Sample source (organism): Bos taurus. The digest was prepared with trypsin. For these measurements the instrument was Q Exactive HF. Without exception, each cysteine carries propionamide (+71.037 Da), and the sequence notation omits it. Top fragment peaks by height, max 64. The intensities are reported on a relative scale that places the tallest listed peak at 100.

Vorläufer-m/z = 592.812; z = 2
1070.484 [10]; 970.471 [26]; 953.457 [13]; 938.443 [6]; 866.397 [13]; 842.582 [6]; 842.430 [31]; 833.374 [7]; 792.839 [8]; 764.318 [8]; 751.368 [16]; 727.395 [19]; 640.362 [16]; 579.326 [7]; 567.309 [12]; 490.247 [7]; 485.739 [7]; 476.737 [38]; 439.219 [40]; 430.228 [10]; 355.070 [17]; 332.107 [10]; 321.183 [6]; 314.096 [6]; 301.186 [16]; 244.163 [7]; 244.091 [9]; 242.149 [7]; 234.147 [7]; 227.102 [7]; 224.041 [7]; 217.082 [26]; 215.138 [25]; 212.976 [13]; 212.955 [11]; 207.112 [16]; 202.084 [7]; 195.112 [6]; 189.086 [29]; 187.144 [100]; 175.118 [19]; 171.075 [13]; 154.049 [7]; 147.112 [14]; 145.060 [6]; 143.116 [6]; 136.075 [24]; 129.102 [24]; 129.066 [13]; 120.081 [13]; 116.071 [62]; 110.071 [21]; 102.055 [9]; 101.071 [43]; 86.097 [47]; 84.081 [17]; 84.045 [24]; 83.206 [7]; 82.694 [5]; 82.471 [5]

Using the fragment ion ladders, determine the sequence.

Precursor m/z = 592.812, charge = 2+, neutral mass = 1183.609 Da.

In the y series, reading runs from the C-terminus and begins at water plus a proton (19.018):
y1 147.112: +128.094 = K
y2 244.163: +97.051 = P
y3 301.186: +57.023 = G
y4 430.228: +129.042 = E
y6 640.362: +210.134 = a gap that fits L/I + P (order open)
y7 727.395: +87.033 = S
y8 842.430: +115.035 = D
y9 970.471: +128.041 = Q
Subtract the last y ion from the whole peptide (MH+): 214.15 = a gap that fits L/I + T (order open)

Putting the steps together: <gap 214.15>QDS<gap 210.134>EGPK. This is not a full sequence.

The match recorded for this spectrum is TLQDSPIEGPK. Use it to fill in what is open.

Gap 214.15 -> TL (214.132)
Gap 210.134 -> PI (210.137)
Whole peptide: calculated 1183.608 Da, measured 1183.609.

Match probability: 0.99
Fragment annotation:
mz,ion
84.045,immonium E-H2O
84.081,immonium K-NH3
86.097,immonium L/I
101.071,immonium Q
102.055,immonium E
129.102,y1-H2O
147.112,y1
187.144,a2
215.138,b2
244.163,y2
301.186,y3
430.228,y4
476.737,y9-H2O^2
485.739,y9^2
640.362,y6
727.395,y7
842.430,y8
953.457,y9-NH3
970.471,y9